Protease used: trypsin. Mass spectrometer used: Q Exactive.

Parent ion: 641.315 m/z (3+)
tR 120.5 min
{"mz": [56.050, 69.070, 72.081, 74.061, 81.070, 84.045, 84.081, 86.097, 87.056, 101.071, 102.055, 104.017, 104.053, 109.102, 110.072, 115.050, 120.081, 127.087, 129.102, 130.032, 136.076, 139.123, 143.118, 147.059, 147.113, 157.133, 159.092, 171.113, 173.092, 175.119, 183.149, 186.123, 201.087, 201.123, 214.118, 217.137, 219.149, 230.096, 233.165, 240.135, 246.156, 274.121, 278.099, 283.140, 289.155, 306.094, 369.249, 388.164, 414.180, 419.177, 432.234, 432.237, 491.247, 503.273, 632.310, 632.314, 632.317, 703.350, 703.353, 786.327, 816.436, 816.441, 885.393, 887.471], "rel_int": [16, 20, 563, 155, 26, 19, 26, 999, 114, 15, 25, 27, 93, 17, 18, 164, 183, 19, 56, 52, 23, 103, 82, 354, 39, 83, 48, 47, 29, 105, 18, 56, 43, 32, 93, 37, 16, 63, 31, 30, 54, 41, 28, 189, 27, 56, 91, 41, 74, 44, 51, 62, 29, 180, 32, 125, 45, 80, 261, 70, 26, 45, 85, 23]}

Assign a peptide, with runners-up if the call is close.
[+43.0058]-AVC[+71.0371]MLSNTTAIAEAWAR
How sure: 90%
Other candidates: -

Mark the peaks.
175.119,y_1
246.156,y_2
432.237,y_3
503.273,y_4
632.314,y_5
703.353,y_6
816.436,y_7
887.471,y_8
115.050,b_1
214.118,b_2
388.164,b_3
87.056,a_1
186.123,a_2
173.092,TA internal
201.087,AE internal
201.123,LS internal
274.121,VC[+71.0371] internal
278.099,C[+71.0371]M-CO internal
306.094,C[+71.0371]M internal
419.177,C[+71.0371]ML internal
72.081,imm. V
74.061,imm. T
84.045,imm. E-H2O
86.097,imm. L/I
102.055,imm. E
104.053,imm. M
159.092,imm. W

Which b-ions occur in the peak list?
b1, b2 and b3.

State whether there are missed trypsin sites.
No site was missed.

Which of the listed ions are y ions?
y1, y2, y3, y4, y5, y6, y7 and y8.

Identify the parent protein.
Tubulin alpha-1A chain (TUBA1A, Q71U36), residues 374 to 390 (shared; other genes: 5).